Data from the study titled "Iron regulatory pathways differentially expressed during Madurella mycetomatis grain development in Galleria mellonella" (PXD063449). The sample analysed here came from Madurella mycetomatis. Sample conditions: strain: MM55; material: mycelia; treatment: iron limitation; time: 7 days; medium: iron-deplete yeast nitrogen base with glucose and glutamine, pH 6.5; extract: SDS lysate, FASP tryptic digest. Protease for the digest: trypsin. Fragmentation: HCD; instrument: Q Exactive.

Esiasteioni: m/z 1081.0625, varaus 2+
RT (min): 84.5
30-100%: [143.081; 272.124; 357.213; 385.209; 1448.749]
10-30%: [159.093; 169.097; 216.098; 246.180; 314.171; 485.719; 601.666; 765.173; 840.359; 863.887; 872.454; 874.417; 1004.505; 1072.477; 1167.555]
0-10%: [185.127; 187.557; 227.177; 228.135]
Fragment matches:
mz,ion
143.081,b2
159.093,imm. W
169.097,internal PA
185.127,internal AL
216.098,internal NT
227.177,internal IL
228.135,internal LN
246.180,y2
272.124,b3
314.171,internal AEI
357.213,y3-H2O
385.209,b4
872.454,y7-NH3
1004.505,y8
1167.555,y9
1448.749,y12
Peptide call: AAEILNTPALYDQWLSEVK
Match confidence: high
Mods: none
Chemical formula: C99H153N23O31
Calculated mass: 2160.1103 Da
Mass error: +0.1 ppm
Protein's organism: Madurella mycetomatis
Order not shown by the fragments: L5-T7, P8-L10, D12-E17, V18-K19